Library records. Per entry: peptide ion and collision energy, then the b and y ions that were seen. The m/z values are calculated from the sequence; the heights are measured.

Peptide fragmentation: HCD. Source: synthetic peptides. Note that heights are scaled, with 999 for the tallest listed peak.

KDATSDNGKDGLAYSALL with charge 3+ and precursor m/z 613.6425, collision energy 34
132.10	999	y1
244.13	140	b2
245.19	579	y2
315.17	150	b3
416.21	120	b4
503.25	100	b5
516.73	50	b10++
545.24	30	b11++
601.79	210	b12++
618.27	190	b6
637.30	659	b13++
718.84	160	b14++
732.32	130	b7
762.35	140	b15++
789.34	170	b8
797.87	210	b16++
917.43	60	b9
1032.46	40	b10
1202.56	30	b12
1273.60	40	b13

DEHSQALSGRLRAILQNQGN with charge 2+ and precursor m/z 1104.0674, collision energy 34
133.06	40	y1
318.14	30	y3
382.14	210	b3
432.18	60	y4
469.17	120	b4
597.23	100	b5
668.26	180	b6
673.33	40	y6
675.85	70	b12++
711.37	30	b13++
767.91	30	b14++
781.35	80	b7
805.96	40	y15++
824.45	70	b15++
869.99	40	y16++
888.48	100	b16++
913.50	70	y17++
945.50	110	b17++
982.03	370	y18++
1009.53	60	b18++
1038.04	729	b19++
1046.55	999	y19++
1081.50	60	b10
1126.63	50	y10

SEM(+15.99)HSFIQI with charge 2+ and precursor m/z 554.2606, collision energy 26
132.10	220	y1
217.08	30	b2
260.16	270	y2
368.14	80	b6++
373.24	30	y3
424.68	190	b7++
488.71	340	b8++
501.18	50	b4
588.21	100	b5
735.28	659	b6
848.36	999	b7
891.44	30	y7
976.42	390	b8